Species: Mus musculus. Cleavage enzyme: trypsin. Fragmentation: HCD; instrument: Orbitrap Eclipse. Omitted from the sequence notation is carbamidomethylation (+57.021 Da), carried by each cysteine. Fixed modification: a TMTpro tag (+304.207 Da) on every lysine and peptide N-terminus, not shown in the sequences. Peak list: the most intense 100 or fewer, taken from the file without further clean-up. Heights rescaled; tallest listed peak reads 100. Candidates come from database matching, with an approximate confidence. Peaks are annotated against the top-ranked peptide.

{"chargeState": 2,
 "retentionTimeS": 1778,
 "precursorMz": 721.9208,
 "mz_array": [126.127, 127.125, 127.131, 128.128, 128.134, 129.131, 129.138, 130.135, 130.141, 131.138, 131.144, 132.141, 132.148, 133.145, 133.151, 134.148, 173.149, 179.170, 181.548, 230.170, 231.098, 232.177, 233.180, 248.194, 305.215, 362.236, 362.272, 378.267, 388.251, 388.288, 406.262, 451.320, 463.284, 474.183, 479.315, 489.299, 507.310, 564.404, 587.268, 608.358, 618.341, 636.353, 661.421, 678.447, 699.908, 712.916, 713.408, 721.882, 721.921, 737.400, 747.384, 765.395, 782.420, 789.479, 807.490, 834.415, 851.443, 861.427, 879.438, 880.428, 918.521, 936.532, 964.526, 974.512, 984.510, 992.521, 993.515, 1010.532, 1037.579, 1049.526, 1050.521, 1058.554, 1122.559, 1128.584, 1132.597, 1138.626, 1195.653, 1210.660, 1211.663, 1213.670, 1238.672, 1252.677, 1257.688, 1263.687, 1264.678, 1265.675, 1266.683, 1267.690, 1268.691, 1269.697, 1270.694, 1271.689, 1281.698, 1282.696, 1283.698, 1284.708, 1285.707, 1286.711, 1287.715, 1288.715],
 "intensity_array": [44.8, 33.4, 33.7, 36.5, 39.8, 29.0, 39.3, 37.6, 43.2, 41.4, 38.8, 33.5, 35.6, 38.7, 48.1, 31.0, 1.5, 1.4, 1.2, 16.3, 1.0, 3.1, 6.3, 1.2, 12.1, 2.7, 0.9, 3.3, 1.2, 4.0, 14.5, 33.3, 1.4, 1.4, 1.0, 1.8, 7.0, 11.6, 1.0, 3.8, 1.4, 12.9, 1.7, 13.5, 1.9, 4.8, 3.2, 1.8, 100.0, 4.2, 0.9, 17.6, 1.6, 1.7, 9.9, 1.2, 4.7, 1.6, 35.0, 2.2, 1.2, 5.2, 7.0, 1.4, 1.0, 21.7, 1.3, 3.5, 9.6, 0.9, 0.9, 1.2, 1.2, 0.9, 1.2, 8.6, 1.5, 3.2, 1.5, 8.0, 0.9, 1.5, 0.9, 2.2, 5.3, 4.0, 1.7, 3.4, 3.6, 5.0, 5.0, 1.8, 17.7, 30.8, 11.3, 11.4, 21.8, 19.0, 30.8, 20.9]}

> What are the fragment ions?
451.320 (y1), 564.404 (y2), 678.447 (y3), 807.490 (y4), 936.532 (y5), 1037.579 (y6), 406.262 (b1), 507.310 (b2), 636.353 (b3), 765.395 (b4), 879.438 (b5), 992.521 (b6), 661.421 (y3-NH3), 789.479 (y4-H2O), 918.521 (y5-H2O), 489.299 (b2-H2O), 618.341 (b3-H2O), 747.384 (b4-H2O), 861.427 (b5-H2O), 974.512 (b6-H2O), 378.267 (a1), 479.315 (a2), 608.358 (a3), 737.400 (a4), 851.443 (a5), 964.526 (a6), 712.916 (parent-H2O^2), 713.408 (parent-NH3^2), 721.921 (parent^2), 231.098 (internal TE), 474.183 (internal TEEN), 305.215 (intact tag), 126.127 (tag reporter), 127.125 (tag reporter), 127.131 (tag reporter), 128.128 (tag reporter), 128.134 (tag reporter), 129.131 (tag reporter), 129.138 (tag reporter), 130.135 (tag reporter), 130.141 (tag reporter), 131.138 (tag reporter), 131.144 (tag reporter), 132.141 (tag reporter), 132.148 (tag reporter), 133.145 (tag reporter), 133.151 (tag reporter), 134.148 (tag reporter)

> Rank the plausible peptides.
1) TTEENIK (confidence 99%)